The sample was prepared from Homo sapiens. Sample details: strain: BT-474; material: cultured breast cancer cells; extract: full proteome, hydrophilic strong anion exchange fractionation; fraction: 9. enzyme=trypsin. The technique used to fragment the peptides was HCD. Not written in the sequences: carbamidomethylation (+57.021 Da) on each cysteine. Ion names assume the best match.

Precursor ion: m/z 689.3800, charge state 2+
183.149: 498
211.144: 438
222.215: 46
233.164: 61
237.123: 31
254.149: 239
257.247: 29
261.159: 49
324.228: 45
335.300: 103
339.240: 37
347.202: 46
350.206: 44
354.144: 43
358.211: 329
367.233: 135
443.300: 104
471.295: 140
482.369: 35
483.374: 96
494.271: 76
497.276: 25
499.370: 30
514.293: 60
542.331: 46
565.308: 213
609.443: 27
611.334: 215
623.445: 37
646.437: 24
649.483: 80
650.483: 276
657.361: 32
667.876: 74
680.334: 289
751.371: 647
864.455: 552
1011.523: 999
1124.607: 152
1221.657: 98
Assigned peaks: y3 +TAR 347.202, y4 +F 494.271, y5 +A 565.308, y6 +D 680.334, y7 +A 751.371, y8 +I 864.455, y9 +F 1011.523, y10 +I 1124.607, y11 +P 1221.657, y11^2 611.334, b2 +(+43.01)-LP 254.149, b3 +I 367.233, a3 339.240, internal PI-28 183.149, internal PI 211.144, internal IF-28 233.164, internal IF 261.159, internal PIF 358.211, internal PIFI 471.295, internal PIFIA 542.331, internal PIFIAD 657.361
Best candidate: (+43.01)-LPIFIADAFTAR
How sure: confident, 99%
Chemical formula: C65H100N16O17 | Precursor mass error: +0.2 ppm | Backbone bonds with an ion: 9 of 11 | From protein: Phenazine biosynthesis-like domain-containing protein (PBLD, P30039) | Residues: 3-14